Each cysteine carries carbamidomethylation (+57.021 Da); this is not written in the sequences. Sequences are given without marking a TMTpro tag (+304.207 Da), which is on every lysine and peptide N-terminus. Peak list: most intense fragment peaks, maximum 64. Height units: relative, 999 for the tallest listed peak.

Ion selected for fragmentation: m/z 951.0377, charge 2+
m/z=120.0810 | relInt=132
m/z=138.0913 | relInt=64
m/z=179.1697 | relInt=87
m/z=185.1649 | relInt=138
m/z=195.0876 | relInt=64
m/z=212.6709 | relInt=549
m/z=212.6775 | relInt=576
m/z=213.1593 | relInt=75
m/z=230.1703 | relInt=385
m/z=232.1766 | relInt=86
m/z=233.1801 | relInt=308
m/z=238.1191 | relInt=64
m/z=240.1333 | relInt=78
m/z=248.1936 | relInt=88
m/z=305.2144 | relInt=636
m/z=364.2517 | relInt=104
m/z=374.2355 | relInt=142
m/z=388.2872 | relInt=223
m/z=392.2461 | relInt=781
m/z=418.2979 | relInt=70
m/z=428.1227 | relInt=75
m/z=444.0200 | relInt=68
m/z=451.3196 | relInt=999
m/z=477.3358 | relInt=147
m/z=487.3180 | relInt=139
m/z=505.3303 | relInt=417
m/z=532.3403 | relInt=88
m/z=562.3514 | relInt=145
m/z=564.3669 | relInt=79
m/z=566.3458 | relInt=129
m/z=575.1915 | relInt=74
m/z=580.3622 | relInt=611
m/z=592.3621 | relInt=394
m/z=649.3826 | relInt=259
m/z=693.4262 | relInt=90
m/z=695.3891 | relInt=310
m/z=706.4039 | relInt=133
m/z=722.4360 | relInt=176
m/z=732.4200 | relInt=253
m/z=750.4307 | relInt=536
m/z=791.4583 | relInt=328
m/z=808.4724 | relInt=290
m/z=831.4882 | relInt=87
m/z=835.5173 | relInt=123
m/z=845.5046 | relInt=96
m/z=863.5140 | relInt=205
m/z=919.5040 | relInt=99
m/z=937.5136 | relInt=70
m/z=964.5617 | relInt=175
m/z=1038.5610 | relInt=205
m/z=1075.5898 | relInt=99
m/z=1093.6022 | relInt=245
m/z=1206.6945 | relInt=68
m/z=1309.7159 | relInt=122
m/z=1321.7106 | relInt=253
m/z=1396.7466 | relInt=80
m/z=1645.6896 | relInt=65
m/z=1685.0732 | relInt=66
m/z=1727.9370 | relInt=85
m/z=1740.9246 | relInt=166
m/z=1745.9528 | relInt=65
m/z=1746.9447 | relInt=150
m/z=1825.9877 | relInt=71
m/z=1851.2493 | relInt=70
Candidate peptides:
1) SLSGTLTELDEK, 0.99
Mods: only the fixed ones | Chemical formula: C70[13C]14H143N15[15N]4O29 | Theoretical neutral mass: 1900.0650 Da | Order taken from the database: none
Marked peaks:
m/z=120.0810 | relInt=132 | assignment=unknown
m/z=138.0913 | relInt=64 | assignment=unknown
m/z=179.1697 | relInt=87 | assignment=unknown
m/z=185.1649 | relInt=138 | assignment=unknown
m/z=195.0876 | relInt=64 | assignment=unknown
m/z=212.6709 | relInt=549 | assignment=unknown
m/z=212.6775 | relInt=576 | assignment=unknown
m/z=213.1593 | relInt=75 | assignment=unknown
m/z=230.1703 | relInt=385 | assignment=unknown
m/z=232.1766 | relInt=86 | assignment=unknown
m/z=233.1801 | relInt=308 | assignment=unknown
m/z=238.1191 | relInt=64 | assignment=unknown
m/z=240.1333 | relInt=78 | assignment=unknown
m/z=248.1936 | relInt=88 | assignment=unknown
m/z=305.2144 | relInt=636 | assignment=intact tag
m/z=364.2517 | relInt=104 | assignment=a1
m/z=374.2355 | relInt=142 | assignment=unknown
m/z=388.2872 | relInt=223 | assignment=unknown
m/z=392.2461 | relInt=781 | assignment=b1
m/z=418.2979 | relInt=70 | assignment=unknown
m/z=428.1227 | relInt=75 | assignment=unknown
m/z=444.0200 | relInt=68 | assignment=unknown
m/z=451.3196 | relInt=999 | assignment=y1
m/z=477.3358 | relInt=147 | assignment=a2
m/z=487.3180 | relInt=139 | assignment=b2-H2O
m/z=505.3303 | relInt=417 | assignment=b2
m/z=532.3403 | relInt=88 | assignment=unknown
m/z=562.3514 | relInt=145 | assignment=y2-H2O
m/z=564.3669 | relInt=79 | assignment=a3
m/z=566.3458 | relInt=129 | assignment=unknown
m/z=575.1915 | relInt=74 | assignment=unknown
m/z=580.3622 | relInt=611 | assignment=y2
m/z=592.3621 | relInt=394 | assignment=b3
m/z=649.3826 | relInt=259 | assignment=b4
m/z=693.4262 | relInt=90 | assignment=unknown
m/z=695.3891 | relInt=310 | assignment=y3
m/z=706.4039 | relInt=133 | assignment=unknown
m/z=722.4360 | relInt=176 | assignment=a5
m/z=732.4200 | relInt=253 | assignment=b5-H2O
m/z=750.4307 | relInt=536 | assignment=b5
m/z=791.4583 | relInt=328 | assignment=unknown
m/z=808.4724 | relInt=290 | assignment=y4
m/z=831.4882 | relInt=87 | assignment=unknown
m/z=835.5173 | relInt=123 | assignment=a6
m/z=845.5046 | relInt=96 | assignment=b6-H2O
m/z=863.5140 | relInt=205 | assignment=b6
m/z=919.5040 | relInt=99 | assignment=y5-H2O
m/z=937.5136 | relInt=70 | assignment=y5
m/z=964.5617 | relInt=175 | assignment=b7
m/z=1038.5610 | relInt=205 | assignment=y6
m/z=1075.5898 | relInt=99 | assignment=b8-H2O
m/z=1093.6022 | relInt=245 | assignment=b8
m/z=1206.6945 | relInt=68 | assignment=b9
m/z=1309.7159 | relInt=122 | assignment=y9
m/z=1321.7106 | relInt=253 | assignment=b10
m/z=1396.7466 | relInt=80 | assignment=y10
m/z=1645.6896 | relInt=65 | assignment=unknown
m/z=1685.0732 | relInt=66 | assignment=unknown
m/z=1727.9370 | relInt=85 | assignment=unknown
m/z=1740.9246 | relInt=166 | assignment=unknown
m/z=1745.9528 | relInt=65 | assignment=unknown
m/z=1746.9447 | relInt=150 | assignment=unknown
m/z=1825.9877 | relInt=71 | assignment=unknown
m/z=1851.2493 | relInt=70 | assignment=unknown

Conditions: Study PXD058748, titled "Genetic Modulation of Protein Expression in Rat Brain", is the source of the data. Sampled organism(s): Rattus norvegicus. The sample: material: whole brain. Peptides were generated by digestion with trypsin. Acquired on Orbitrap Fusion with HCD.